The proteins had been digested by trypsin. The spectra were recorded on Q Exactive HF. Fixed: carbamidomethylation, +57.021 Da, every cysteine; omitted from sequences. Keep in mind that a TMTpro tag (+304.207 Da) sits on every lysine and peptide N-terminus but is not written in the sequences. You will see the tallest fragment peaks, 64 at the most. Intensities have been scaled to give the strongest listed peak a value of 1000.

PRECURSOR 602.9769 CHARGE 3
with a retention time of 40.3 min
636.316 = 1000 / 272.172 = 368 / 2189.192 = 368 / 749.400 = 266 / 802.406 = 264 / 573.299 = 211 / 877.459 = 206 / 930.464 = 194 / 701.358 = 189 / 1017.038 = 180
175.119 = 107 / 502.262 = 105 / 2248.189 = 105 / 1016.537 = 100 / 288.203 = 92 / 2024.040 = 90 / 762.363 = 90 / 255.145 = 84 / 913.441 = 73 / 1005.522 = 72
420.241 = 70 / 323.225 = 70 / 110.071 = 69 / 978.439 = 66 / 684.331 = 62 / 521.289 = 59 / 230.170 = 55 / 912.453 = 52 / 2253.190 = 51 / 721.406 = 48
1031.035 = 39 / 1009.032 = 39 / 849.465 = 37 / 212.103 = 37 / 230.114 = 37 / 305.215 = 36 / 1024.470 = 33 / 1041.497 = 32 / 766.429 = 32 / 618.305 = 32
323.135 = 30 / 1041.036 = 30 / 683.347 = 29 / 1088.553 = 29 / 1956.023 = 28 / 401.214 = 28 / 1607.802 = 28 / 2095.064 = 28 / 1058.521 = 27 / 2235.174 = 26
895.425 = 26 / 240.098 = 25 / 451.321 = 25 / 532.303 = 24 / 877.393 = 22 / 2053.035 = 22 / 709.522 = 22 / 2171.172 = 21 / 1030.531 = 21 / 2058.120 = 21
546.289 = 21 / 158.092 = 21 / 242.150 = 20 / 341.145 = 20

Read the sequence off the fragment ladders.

Since the precursor at m/z 602.9769 has charge 3+, its neutral mass is 1805.909 Da.

y ions read from the C-terminal end; the starting point is water plus a proton (19.018):
y1 175.119: +156.101 = R
y2 272.172: +97.053 = P
y3 401.214: +129.042 = E
y4 502.262: +101.048 = T
y5 573.299: +71.037 = A
y6 701.358: +128.059 = Q
y7 802.406: +101.048 = T
y8 930.464: +128.058 = Q
y9 1058.521: +128.057 = Q
From the last y ion to the intact peptide (MH+): 748.40 = an unassigned stretch

b series | from N-terminus | start H+ (1.007):
b1 420.241: +419.234 = D with the terminal +304.21
b2 521.289: +101.048 = T
b3 636.316: +115.027 = D
b4 749.400: +113.084 = L/I
b5 877.459: +128.059 = Q
b6 1005.522: +128.063 = Q

DTDLQQTQATEPR is the matched peptide, and its calculated mass is 1805.908 Da. These steps cannot tell L from I.

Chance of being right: 99%
Matched peaks: 636.316: b3; 272.172: y2; 749.400: b4; 802.406: y7; 573.299: y5; 877.459: b5; 930.464: y8; 701.358: y6; 175.119: y1; 502.262: y4; 255.145: y2-NH3; 913.441: y8-NH3; 1005.522: b6; 420.241: b1; 684.331: y6-NH3; 521.289: b2; 912.453: y8-H2O; 721.406: a4; 849.465: a5; 212.103: internal-QT-H2O; 230.114: internal-QT; 305.215: whole tag; 1041.497: y9-NH3; 618.305: b3-H2O; 683.347: y6-H2O; 1088.553: b7-H2O; 401.214: y3; 1058.521: y9; 158.092: y1-NH3; 242.150: internal-LQ